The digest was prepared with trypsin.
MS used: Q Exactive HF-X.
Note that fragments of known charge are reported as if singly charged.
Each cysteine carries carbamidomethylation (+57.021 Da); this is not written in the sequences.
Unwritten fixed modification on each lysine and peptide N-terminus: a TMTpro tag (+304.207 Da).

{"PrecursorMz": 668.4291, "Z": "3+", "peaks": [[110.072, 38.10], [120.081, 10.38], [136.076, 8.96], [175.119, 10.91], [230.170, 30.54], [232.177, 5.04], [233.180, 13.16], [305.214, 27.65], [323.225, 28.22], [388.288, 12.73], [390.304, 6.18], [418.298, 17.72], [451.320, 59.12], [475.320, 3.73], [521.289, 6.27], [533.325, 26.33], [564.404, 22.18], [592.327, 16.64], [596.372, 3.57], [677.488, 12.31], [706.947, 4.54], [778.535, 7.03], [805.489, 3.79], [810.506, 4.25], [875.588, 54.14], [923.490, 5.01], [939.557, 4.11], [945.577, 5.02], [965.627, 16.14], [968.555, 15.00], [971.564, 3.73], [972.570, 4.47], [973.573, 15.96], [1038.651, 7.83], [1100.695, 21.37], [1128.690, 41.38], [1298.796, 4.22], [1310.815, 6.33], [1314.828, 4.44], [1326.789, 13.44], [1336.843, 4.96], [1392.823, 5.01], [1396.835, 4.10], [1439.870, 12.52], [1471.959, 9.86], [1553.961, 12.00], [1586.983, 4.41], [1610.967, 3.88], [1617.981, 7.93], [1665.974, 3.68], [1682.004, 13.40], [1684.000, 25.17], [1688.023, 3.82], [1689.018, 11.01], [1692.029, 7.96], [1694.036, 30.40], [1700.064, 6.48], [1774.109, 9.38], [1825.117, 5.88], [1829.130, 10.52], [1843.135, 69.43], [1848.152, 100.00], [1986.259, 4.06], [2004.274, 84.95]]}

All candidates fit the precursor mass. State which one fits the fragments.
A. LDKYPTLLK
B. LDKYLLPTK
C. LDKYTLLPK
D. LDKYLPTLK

A = LDKYPTLLK.

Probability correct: 0.99
Fragment assignments:
136.076 immonium Y
305.214 intact tag
390.304 a1
418.298 b1
451.320 y1
533.325 b2
564.404 y2
677.488 y3
778.535 y4
875.588 y5
965.627 b3
1038.651 y6
1100.695 a4
1128.690 b4
1298.796 a6
1326.789 b6
1439.870 b7